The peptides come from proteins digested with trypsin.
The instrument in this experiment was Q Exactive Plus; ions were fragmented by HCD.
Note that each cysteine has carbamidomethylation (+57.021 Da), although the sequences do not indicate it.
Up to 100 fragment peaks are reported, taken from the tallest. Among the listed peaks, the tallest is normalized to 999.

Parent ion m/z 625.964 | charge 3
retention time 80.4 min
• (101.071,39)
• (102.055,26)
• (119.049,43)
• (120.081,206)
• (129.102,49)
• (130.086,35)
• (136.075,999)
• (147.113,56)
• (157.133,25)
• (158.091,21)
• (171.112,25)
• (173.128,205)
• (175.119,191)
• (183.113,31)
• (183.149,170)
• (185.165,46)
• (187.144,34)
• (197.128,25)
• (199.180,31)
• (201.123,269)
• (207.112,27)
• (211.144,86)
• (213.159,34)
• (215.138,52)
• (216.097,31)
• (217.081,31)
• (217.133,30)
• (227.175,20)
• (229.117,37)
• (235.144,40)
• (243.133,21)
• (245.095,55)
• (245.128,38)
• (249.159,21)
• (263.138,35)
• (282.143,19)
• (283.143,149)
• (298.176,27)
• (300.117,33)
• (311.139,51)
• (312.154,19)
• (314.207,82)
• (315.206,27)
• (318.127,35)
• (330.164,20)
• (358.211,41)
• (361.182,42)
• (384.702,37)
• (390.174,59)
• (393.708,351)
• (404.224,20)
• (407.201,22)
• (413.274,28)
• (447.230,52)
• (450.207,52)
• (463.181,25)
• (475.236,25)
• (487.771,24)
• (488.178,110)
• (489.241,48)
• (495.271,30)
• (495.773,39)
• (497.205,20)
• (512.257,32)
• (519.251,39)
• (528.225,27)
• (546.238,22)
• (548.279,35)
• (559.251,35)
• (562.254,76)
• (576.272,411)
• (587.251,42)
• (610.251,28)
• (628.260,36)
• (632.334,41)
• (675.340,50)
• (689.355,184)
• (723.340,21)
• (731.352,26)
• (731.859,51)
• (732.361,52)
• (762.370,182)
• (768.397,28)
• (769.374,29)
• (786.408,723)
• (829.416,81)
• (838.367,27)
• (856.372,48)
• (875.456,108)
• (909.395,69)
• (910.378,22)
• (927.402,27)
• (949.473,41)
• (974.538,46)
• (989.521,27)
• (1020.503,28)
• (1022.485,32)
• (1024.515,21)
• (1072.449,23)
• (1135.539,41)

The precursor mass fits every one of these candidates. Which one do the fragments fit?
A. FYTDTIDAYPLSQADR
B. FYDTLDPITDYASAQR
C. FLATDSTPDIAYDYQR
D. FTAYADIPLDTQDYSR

Which one? A, FYTDTIDAYPLSQADR.

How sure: almost certain
Fragment ions: 136.075 (imm(Y)) | 786.408 (y(7)) | 576.272 (y(5)) | 393.708 (y(7)++) | 201.123 (int LS) | 120.081 (imm(F)) | 173.128 (int LS-CO) | 175.119 (y(1)) | 689.355 (y(6)) | 183.149 (int PL-CO) | 283.143 (a(2)) | 211.144 (int PL) | 909.395 (b(8)-H2O) | 215.138 (int TI) | 311.139 (b(2)) | 675.340 (y(12)++) | 856.372 (b(7)) | 489.241 (y(4)) | 361.182 (y(3)) | 1135.539 (y(10)) | 949.473 (y(8)) | 101.071 (imm(Q)) | 229.117 (int ID) | 384.702 (y(7)-H2O++) | 628.260 (b(5)) | 559.251 (y(5)-NH3) | 318.127 (int TDT) | 187.144 (int TI-CO) | 300.117 (int TDT-H2O) | 216.097 (int SQ) | 217.081 (int TD) | 183.113 (int LS-H2O) | 769.374 (y(7)-NH3) | 610.251 (b(5)-H2O) | 1020.503 (y(9)) | 768.397 (y(7)-H2O) | 927.402 (b(8)) | 838.367 (b(7)-H2O) | 298.176 (int PLS) | 475.236 (y(8)++) | 197.128 (int TI-H2O) | 158.091 (y(1)-NH3) | 723.340 (b(6)-H2O) | 330.164 (int DTI) | 312.154 (int DTI-H2O)